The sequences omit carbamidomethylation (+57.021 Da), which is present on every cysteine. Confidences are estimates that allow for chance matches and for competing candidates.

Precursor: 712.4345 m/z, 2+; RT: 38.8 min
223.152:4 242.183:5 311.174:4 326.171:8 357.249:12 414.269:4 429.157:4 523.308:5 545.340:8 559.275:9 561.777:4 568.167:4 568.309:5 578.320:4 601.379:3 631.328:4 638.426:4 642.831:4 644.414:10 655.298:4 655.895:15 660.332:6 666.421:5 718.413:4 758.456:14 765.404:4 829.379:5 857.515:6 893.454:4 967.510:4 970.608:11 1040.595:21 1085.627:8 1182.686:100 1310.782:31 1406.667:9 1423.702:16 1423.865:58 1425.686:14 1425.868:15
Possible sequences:
* IKPDLVNVVTLGR	99%
Modified residues: none
Formula: C64H114N18O18
Share of listed intensity explained: 62%
Bonds covered: 8 of 12
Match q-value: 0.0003
Source protein: Glycosyltransferase (CCNA_00466, A0A0H3C5G9)
Neutral mass: 1422.854 Da
Labelled peaks: 242.183 -> b(2), 326.171 -> internal PDL, 545.340 -> y(5), 638.426 -> a(6), 644.414 -> y(6), 655.895 -> y(12)++, 666.421 -> b(6), 758.456 -> y(7), 857.515 -> y(8), 970.608 -> y(9), 1085.627 -> y(10), 1182.686 -> y(11), 1310.782 -> y(12), 1423.865 -> parent

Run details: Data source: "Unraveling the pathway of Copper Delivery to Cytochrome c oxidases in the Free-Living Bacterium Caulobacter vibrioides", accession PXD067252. The sample material stems from Caulobacter vibrioides NA1000. Experimental condition: strain: NA1000; material: whole cells. Peptides were generated by digestion with trypsin. Acquisition was done on timsTOF Pro.